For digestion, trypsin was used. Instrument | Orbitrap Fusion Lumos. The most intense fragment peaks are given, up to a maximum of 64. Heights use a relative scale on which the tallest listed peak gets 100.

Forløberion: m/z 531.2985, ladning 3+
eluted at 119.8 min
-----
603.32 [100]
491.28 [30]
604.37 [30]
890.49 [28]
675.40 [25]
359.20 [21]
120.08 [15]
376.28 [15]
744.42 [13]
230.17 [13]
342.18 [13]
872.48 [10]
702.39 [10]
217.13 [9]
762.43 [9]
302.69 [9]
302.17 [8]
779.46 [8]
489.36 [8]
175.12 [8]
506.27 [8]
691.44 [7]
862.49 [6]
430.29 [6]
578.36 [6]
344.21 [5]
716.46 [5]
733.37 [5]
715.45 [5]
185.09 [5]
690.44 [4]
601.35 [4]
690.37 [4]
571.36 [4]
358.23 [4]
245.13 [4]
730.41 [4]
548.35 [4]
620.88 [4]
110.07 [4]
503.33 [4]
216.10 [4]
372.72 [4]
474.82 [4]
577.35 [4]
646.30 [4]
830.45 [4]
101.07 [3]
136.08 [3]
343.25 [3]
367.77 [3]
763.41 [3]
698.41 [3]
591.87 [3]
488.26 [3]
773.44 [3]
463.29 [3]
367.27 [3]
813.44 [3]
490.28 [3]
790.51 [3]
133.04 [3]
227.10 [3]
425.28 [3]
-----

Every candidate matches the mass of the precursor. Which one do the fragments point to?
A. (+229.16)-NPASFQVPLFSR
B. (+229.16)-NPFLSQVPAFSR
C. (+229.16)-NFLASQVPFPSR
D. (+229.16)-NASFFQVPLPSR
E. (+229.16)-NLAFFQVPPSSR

Option C. Matches among the b and y ions: 2 for A, 2 for B, 13 for C, 3 for D and 3 for E.

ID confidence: 99%
Annotation: 175.12 [y1]; 359.20 [y3]; 506.27 [y4]; 603.32 [y5]; 302.17 [y5++]; 702.39 [y6]; 830.45 [y7]; 344.21 [b1]; 491.28 [b2]; 604.37 [b3]; 675.40 [b4]; 762.43 [b5]; 890.49 [b6]; 245.13 [y2-NH3]; 342.18 [y3-NH3]; 488.26 [y4-H2O]; 744.42 [b5-H2O]; 872.48 [b6-H2O]; 463.29 [a2]; 862.49 [a6]; 185.09 [internal PS]; 216.10 [internal SQ]; 101.07 [immonium Q]; 120.08 [immonium F]; 230.17 [intact tag]